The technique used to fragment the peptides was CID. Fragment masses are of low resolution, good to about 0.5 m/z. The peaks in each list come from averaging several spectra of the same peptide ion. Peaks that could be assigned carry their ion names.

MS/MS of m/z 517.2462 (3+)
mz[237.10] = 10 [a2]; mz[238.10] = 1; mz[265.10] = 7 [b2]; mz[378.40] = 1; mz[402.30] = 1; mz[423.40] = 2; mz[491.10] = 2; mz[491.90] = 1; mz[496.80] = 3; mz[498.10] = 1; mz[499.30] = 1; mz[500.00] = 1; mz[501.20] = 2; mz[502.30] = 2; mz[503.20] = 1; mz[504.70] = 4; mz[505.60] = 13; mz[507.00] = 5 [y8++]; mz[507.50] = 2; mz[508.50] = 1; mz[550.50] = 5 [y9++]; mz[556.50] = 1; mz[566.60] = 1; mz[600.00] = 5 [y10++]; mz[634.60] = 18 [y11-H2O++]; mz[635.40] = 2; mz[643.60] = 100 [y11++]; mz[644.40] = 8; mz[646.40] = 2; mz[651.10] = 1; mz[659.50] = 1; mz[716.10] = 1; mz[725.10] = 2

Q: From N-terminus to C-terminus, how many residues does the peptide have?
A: 13 residues.

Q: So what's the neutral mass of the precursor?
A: Take the m/z, subtract 1.00728, multiply what remains by 3, and you get 1548.717 Da.

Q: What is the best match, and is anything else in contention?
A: {"TYSVSHTQEDLNR": "99%"}

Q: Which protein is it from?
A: UDP-glucuronosyltransferase 1A7 (Ugt1a7, Q64633), residues 76 to 88.